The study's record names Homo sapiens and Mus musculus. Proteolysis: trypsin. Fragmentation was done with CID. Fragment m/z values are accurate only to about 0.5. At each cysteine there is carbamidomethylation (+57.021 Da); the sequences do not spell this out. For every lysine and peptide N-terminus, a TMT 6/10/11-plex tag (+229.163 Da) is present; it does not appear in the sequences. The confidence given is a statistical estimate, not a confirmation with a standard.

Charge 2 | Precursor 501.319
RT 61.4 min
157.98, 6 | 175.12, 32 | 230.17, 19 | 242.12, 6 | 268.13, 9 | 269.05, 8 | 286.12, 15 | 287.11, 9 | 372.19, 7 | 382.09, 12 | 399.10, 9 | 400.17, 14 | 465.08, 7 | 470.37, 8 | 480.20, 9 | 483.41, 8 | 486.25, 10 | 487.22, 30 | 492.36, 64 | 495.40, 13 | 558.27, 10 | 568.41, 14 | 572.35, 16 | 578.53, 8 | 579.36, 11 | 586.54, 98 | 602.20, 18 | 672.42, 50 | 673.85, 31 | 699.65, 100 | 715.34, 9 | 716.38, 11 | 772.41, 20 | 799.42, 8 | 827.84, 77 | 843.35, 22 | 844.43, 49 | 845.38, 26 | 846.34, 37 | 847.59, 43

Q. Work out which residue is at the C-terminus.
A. R, that is, arginine.

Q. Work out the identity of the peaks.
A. y_1-NH3 = 157.98; y_1 = 175.12; y_2-NH3 = 286.12; a_2 = 372.19; b_2-H2O = 382.09; b_2 = 400.17; b_3 = 487.22; parent-H2O²⁺ = 492.36; b_4-H2O = 568.41; b_4 = 586.54; y_5 = 602.20; b_5 = 699.65; y_6 = 715.34; a_6 = 799.42

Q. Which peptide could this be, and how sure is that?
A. GLSVLQR (confidence 0.98)

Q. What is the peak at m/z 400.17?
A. The peak at m/z 400.17 is the ion b_2, which here means the first 2 residues (GL), charge 1+.

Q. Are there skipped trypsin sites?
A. Missed sites: 0.